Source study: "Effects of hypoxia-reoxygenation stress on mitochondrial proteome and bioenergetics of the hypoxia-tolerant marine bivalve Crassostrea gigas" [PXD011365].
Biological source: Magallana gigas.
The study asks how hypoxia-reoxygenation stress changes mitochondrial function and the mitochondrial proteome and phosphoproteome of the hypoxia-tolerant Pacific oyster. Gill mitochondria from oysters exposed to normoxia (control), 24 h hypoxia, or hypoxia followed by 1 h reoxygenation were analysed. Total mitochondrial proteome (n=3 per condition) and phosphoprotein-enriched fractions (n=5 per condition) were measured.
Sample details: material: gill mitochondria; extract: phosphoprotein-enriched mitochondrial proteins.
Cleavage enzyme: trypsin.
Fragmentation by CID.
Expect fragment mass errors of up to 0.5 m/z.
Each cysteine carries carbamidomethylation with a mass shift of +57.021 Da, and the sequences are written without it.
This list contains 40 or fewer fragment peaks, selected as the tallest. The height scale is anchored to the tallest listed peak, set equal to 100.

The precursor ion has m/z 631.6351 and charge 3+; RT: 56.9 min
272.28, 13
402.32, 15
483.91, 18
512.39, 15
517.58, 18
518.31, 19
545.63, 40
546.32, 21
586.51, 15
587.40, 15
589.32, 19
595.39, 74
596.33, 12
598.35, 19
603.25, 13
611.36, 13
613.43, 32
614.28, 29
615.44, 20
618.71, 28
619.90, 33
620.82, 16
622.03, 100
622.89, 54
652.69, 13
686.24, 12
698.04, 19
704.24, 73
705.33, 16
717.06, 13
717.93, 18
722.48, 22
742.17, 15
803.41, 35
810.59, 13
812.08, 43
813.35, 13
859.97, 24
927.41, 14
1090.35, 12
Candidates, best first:
1. KGDVQENVGYVDEDAVR: 99%
Mods: none; Calculated mass: 1891.8912 Da; Error: -4.1 ppm; Backbone bonds with an ion: 8 of 16; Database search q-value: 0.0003; Precursor neutral mass: 1891.883 Da
Fragment ions: 402.32 is y7^2, 483.91 is y8^2, 512.39 is y9^2, 545.63 is b10^2, 586.51 is b11-H2O^2, 589.32 is y5, 595.39 is b11^2, 618.71 is y11^2, 652.69 is b12^2, 686.24 is y6-H2O, 704.24 is y6, 705.33 is y6 13C, 803.41 is y7, 810.59 is b15^2, 859.97 is b16^2, 927.41 is b9, 1090.35 is b10